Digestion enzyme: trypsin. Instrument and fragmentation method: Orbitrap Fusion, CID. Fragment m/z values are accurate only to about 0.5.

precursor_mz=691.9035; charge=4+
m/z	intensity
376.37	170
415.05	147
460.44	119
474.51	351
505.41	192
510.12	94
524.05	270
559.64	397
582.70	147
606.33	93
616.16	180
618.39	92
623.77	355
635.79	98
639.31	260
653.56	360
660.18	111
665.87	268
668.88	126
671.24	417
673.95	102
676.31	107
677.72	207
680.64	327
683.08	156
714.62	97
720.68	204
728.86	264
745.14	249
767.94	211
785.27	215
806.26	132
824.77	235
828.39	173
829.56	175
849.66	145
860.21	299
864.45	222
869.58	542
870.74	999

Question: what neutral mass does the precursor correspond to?
Neutral mass = 4 × (m/z − 1.00728) = 2763.585 Da.

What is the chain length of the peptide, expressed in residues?
Its length is 16 residues.

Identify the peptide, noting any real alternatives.
(+229.16)-K(+229.16)AC(+57.02)EVALEEIK(+229.16)AETEK(+229.16)
Probability: 99%
Other possibilities: none

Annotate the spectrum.
y1 376.37
b4^2 474.51
y2 505.41
b5^2 524.05
b6^2 or a1 559.64
y3 606.33
b7^2 616.16
b8^2 680.64
b9^2 745.14
y9^2 767.94
y5 806.26
y10^2 824.77
y11^2 860.21

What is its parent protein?
Brefeldin A-inhibited guanine nucleotide-exchange protein 1 (ARFGEF1, Q9Y6D6), residues 35 to 50.